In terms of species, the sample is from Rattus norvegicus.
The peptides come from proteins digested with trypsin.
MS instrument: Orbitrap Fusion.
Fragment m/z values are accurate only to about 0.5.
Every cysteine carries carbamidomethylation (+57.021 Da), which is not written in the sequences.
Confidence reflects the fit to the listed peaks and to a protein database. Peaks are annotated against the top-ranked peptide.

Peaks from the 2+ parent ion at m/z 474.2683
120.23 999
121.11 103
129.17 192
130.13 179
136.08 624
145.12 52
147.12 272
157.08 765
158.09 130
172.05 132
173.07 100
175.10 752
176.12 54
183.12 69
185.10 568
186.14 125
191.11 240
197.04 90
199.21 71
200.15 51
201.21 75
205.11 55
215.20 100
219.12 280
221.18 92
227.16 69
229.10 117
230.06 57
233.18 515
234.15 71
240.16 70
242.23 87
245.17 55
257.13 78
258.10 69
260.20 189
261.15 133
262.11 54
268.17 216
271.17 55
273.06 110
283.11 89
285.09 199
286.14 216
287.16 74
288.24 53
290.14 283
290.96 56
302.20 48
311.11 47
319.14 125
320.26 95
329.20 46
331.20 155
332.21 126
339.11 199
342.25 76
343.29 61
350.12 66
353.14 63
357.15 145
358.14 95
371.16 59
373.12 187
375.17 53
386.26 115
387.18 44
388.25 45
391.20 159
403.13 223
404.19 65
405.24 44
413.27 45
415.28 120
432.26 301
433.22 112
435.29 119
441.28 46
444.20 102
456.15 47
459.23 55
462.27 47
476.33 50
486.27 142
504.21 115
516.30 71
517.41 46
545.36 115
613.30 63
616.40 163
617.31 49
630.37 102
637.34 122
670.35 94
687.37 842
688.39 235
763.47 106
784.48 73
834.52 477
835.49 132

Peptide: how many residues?
8 amino acid residues.

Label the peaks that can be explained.
immonium F (120.23), y1-H2O (157.08), y1 (175.10), a2 (233.18), b2 (261.15), y2 or a3 (290.14), y3 (403.13), b4 (432.26), b4 13C (433.22), y4 (516.30), b5 (545.36), y5-NH3 (613.30), y5 (630.37), y6-NH3 (670.35), y6 (687.37), y6 13C (688.39), y7 (834.52), y7 13C (835.49)

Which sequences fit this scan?
LFGNILDR, 99%